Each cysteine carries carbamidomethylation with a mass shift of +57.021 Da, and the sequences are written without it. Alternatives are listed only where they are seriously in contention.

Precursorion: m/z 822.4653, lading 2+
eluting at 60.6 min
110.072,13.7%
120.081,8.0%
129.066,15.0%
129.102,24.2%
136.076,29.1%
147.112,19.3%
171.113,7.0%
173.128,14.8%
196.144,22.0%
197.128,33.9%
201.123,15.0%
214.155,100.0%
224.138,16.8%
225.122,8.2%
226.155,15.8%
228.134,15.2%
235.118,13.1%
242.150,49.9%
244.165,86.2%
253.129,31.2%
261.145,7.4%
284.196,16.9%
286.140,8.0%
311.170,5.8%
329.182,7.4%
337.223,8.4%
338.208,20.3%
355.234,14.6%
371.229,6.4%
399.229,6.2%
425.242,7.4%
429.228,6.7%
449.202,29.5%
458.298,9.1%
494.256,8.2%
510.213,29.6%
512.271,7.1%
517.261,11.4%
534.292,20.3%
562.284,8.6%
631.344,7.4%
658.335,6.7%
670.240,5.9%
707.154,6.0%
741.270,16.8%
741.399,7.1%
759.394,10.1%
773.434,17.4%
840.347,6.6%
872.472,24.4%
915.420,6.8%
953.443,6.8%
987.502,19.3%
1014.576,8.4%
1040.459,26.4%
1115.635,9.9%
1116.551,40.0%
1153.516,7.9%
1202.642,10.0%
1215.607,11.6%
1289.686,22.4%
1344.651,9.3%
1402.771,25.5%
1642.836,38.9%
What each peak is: 129.102 y1-H2O, 147.112 y1, 214.155 a2, 224.138 b2-H2O, 225.122 b2-NH3, 226.155 y2-H2O, 242.150 b2, 244.165 y2, 329.182 int. GALS, 337.223 b3-H2O, 338.208 b3-NH3, 355.234 b3, 425.242 b4-NH3, 458.298 y4, 512.271 b5-NH3, 773.434 y7, 1014.576 y10, 1115.635 y11, 1202.642 y12, 1289.686 y13, 1402.771 y14
Call: QILSSTGALSLDTIPK
Assignment confidence: 0.99
Calculated monoisotopic mass: 1642.9142 Da
Error: +1.2 ppm
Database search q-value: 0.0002
Protein: Dihydrolipoyl dehydrogenase (551039, A0A7M7R758)
Protein positions: 197-212
Protein's organism: Apis mellifera
Observed mass: 1642.916 Da
Order not fixed by the main ion series: Q1-I2, G7-L9, S10-D12, T13-I14

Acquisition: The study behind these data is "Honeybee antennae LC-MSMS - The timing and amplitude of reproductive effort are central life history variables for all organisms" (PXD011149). The sample is from Apis mellifera. Digest: trypsin. Analysis was carried out on Q Exactive.